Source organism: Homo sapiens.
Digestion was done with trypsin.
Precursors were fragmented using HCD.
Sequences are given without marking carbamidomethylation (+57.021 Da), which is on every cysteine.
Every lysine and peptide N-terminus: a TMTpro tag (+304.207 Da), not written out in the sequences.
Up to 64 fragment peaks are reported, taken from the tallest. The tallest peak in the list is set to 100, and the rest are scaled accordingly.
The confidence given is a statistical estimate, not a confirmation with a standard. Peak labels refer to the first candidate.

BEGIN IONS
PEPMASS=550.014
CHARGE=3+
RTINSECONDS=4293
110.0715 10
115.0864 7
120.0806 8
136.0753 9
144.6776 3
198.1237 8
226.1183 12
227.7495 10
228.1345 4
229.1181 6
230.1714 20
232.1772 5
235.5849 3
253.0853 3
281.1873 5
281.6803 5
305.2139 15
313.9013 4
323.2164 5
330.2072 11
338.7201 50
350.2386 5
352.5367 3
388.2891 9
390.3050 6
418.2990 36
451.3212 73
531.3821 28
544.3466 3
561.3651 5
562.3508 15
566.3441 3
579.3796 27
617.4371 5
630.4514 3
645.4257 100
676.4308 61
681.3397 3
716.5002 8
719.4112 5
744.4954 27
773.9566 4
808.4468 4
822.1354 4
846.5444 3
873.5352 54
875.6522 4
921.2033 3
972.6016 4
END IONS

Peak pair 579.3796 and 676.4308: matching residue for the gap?
With a residue mass of 97.0528, proline (P) matches the gap of 97.0512.

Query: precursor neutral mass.
The value is 1647.020 Da, the product of (m/z − 1.00728) and 3.

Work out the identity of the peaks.
198.1237 internal PQ-CO, 226.1183 internal PQ, 228.1345 internal LN, 229.1181 internal VE, 281.6803 y2-NH3++, 305.2139 intact tag, 330.2072 y3-NH3++, 338.7201 y3++, 390.3050 a1, 418.2990 b1, 451.3212 y1, 531.3821 b2, 561.3651 y2-H2O, 562.3508 y2-NH3, 579.3796 y2, 617.4371 a3, 645.4257 b3, 676.4308 y3, 716.5002 a4, 744.4954 b4, 873.5352 b5, 972.6016 b6

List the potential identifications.
LLNVEVPQK, probability 99%